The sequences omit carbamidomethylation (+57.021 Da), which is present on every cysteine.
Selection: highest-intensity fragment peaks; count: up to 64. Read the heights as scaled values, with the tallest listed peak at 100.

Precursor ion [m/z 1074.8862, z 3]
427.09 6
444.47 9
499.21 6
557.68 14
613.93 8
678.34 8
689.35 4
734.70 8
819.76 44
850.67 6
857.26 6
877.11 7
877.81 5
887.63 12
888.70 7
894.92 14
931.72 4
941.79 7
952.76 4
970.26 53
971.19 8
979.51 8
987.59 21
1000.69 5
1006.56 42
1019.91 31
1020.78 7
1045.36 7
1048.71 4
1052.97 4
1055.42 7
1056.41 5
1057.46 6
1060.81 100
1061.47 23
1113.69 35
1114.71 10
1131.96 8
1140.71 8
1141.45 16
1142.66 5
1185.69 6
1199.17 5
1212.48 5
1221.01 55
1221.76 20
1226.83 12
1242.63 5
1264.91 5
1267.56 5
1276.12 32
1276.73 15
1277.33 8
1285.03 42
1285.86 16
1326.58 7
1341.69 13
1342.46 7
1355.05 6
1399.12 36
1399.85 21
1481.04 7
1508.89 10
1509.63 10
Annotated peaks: 887.63 = y8+ | 444.47 = y8++ | 1113.69 = y10+ | 557.68 = y10++ | 1226.83 = y11+ | 613.93 = y11++ | 678.34 = y12++ | 734.70 = y13++ | 819.76 = y15++ | 877.11 = y16++ | 941.79 = y17++ | 970.26 = y18++ | 1019.91 = y19++ | 1140.71 = y21++ | 1221.01 = y22++ | 1285.03 = y23++ | 894.92 = y24+++ | 1399.12 = y25++ | 987.59 = y26+++ | 1508.89 = y27++ | 1006.56 = y27+++ | 1185.69 = b9+ | 1341.69 = b11+ | 1131.96 = y21-H2O++ | 1055.42 = b8-NH3+ | 1267.56 = b10-NH3+ | 888.70 = y8+ isotope | 1056.41 = b8-NH3+ isotope | 1114.71 = y10+ isotope
Plausible peptides:
#1 [Carbamyl]-YGYDIQCEIVGEDGIIKLPEPSSISLRK	fair, 80%
Precursor neutral mass: 3221.637 Da

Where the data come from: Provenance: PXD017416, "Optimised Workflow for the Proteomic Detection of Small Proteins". Sampled organism(s): Bacillus subtilis subsp. subtilis str. 168. Experimental condition: strain: 168 trp+; material: cells; extract: Lys-C digest; method: LTQ Orbitrap Elite, CID. Fragmentation technique: CID. Fragment m/z values are accurate only to about 0.5.